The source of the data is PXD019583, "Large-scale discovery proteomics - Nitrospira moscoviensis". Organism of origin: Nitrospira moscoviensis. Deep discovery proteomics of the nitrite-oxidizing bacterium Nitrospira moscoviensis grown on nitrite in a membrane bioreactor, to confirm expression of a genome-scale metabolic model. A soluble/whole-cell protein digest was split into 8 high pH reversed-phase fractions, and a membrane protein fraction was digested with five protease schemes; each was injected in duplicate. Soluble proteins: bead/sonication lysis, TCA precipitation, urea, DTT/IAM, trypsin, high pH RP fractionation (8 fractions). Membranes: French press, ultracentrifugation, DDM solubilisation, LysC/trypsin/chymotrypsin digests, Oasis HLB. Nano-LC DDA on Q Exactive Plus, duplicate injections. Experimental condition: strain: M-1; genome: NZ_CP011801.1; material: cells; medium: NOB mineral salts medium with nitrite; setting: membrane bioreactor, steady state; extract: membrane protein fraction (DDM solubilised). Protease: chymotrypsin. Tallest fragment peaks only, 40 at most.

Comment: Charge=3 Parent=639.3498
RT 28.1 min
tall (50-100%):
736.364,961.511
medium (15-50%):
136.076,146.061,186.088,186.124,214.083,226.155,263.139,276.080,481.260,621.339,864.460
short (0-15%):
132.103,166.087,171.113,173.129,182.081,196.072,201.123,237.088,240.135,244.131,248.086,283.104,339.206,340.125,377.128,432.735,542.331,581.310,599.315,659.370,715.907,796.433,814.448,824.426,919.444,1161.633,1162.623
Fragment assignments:
166.087 y1
621.339 y5
736.364 y6
864.460 y7
432.735 y7++
961.511 y8
481.260 y8++
1161.633 y10
659.370 y12++
715.907 y13++
214.083 b2
599.315 b6
196.072 b2-H2O
283.104 b3-H2O
340.125 b4-H2O
824.426 b9-H2O
186.088 a2
171.113 internal-LG
173.129 internal-SL-CO
186.124 internal-GK
201.123 internal-SL
226.155 internal-PK
244.131 internal-KD
Interpretation: [Formyl]-NASGKLGVSLPKDGRLEF (85%) or other (15%)
Modifications: formylation on the N-terminus | Theoretical neutral mass: 1915.0163 Da | Error: +5.9 ppm | Explained intensity: 68% | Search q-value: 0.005 | Source protein: Putative Vitamin B12 transporter BtuB (NITMOv2_1830, A0A0K2GBC1) | Order taken from the database: N1-A2, S3-K5, G7-V8, S9-L10, G14-E17